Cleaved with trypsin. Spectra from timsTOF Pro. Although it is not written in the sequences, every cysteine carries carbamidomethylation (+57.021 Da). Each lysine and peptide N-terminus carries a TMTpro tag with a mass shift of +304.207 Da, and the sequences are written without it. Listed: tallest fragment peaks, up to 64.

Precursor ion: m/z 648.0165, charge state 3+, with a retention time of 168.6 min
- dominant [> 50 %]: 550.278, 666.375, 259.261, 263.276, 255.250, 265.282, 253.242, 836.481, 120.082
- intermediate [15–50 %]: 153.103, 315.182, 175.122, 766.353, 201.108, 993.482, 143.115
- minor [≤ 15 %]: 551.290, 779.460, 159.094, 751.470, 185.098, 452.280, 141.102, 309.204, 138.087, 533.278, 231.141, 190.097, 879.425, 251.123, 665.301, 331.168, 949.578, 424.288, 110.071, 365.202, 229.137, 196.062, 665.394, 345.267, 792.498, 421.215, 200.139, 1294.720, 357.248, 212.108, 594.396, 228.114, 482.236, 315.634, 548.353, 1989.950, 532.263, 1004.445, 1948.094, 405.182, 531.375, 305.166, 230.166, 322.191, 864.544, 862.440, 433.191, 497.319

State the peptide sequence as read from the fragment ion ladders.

For the precursor at m/z 648.0165 in charge state 3+, the neutral mass is 1941.028 Da.

y ladder, starting at 19.018 for water plus a proton, read from the C-terminus:
y1 175.122: +156.104 = R
y2 322.191: +147.069 = F
y4 550.278: +228.087 = perhaps M + P, or N + N (order unknown)
y5 665.301: +115.023 = D
y6 766.353: +101.052 = T
y7 879.425: +113.072 = L/I
y8 993.482: +114.057 = N
Mass difference, last y ion to MH+: 948.55 = a gap (residues unknown)

Reading from the N-terminal end, the b series starts at a proton (1.007):
b1 452.280: +451.273 = F with the terminal +304.21
b3 666.375: +214.095 = perhaps D + V (order unknown)
b4 779.460: +113.085 = L/I
b5 836.481: +57.021 = G
b6 949.578: +113.097 = L/I

Result: F<gap 214.095>LGLNLTD<gap 228.087>FR, incomplete where a mass is shown. I and L are not distinguished.

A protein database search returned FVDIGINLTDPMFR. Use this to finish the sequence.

VD accounts for the 214.095 gap (calc. 214.095).
PM accounts for the 228.087 gap (calc. 228.093).
Whole peptide: calculated 1941.035 Da, measured 1941.028.

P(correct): 99%
Interpreted peaks:
120.08  imm F
175.12  y1
305.17  y2-NH3
322.19  y2
424.29  a1
452.28  b1
550.28  y4
665.30  y5
666.38  b3
751.47  a4
766.35  y6
779.46  b4
836.48  b5
879.43  y7
949.58  b6
993.48  y8